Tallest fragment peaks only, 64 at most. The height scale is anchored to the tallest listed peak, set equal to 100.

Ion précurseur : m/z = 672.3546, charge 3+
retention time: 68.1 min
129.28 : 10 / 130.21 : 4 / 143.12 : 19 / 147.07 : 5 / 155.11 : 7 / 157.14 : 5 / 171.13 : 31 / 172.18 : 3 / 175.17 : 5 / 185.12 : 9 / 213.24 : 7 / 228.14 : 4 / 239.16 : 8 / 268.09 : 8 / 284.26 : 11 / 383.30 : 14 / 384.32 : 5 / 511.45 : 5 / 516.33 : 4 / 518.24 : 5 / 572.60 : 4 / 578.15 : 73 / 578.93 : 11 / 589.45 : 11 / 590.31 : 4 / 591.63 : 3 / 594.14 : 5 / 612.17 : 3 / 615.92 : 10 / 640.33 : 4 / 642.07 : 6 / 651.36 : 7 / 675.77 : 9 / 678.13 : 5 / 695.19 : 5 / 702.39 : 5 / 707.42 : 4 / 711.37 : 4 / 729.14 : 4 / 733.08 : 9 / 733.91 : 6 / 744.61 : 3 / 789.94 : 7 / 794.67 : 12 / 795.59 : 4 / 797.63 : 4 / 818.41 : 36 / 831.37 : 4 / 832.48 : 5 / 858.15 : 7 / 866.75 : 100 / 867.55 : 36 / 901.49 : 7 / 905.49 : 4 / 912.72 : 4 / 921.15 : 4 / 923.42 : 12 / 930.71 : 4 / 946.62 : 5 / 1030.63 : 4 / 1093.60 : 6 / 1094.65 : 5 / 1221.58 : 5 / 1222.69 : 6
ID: AVIPGIDGAKFDELAGNAEK
ID confidence: confident
Not ruled out: none found
Mods: none | Elemental formula: C89H143N23O30 | Monoisotopic mass: 2014.0371 Da | Precursor error: +2.4 ppm | Matched intensity: 55% | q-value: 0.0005 | Measured neutral mass: 2014.042 Da
Identified fragments:
129.28 y1-H2O
143.12 a2
147.07 y1
171.13 b2
284.26 b3
518.24 y5
578.15 y17^3
589.45 y6
590.31 y6 iso1
615.92 y18^3
675.77 y13^2
702.39 y7
733.08 y14^2
794.67 b9
795.59 b9 iso1
831.37 y8
866.75 y17^2
923.42 y18^2
946.62 y9
1093.60 y10
1094.65 y10 iso1
1221.58 y11

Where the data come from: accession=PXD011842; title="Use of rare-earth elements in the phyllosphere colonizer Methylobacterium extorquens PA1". Source species: Methylorubrum extorquens PA1. Sample conditions: strain: PA1; material: bacterial cells. Enzyme used for proteolysis: trypsin. Measured on Orbitrap Fusion (HCD). The fragment scans are low resolution (about ±0.5 m/z).